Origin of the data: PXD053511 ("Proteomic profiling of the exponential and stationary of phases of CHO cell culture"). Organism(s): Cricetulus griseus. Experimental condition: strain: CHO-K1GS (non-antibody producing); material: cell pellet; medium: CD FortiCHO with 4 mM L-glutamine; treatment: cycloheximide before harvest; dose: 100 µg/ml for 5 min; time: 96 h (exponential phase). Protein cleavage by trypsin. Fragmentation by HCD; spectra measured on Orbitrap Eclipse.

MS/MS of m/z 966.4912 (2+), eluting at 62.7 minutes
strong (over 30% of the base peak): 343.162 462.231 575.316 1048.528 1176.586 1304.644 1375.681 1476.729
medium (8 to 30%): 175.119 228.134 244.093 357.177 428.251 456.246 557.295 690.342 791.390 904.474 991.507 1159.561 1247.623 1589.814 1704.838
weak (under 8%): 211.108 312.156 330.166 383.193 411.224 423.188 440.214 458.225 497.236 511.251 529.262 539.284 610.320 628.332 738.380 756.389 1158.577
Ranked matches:
1) VQDLTAGAQGSLTDIGTER (prob. 99%)
Elemental formula: C79H134N24O32
Calculated mass: 1930.9596 Da
Cleavages seen: 15 of 18
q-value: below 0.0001
Observed mass: 1930.968 Da
Order not fixed by the main ion series: V1-Q2, G16-E18
Fragment ions:
175.12 → y1
462.23 → y4
575.32 → y5
690.34 → y6
791.39 → y7
904.47 → y8
991.51 → y9
1048.53 → y10
1176.59 → y11
1247.62 → y12
1304.64 → y13
1375.68 → y14
1476.73 → y15
1589.81 → y16
1704.84 → y17
228.13 → b2
343.16 → b3
456.25 → b4
557.30 → b5
628.33 → b6
756.39 → b8
1158.58 → y11-H2O
1159.56 → y11-NH3
211.11 → b2-NH3
539.28 → b5-H2O
610.32 → b6-H2O
738.38 → b8-H2O
428.25 → a4
244.09 → internal QD
312.16 → internal DLT-H2O
330.17 → internal DLT
357.18 → internal QDL
458.23 → internal QDLT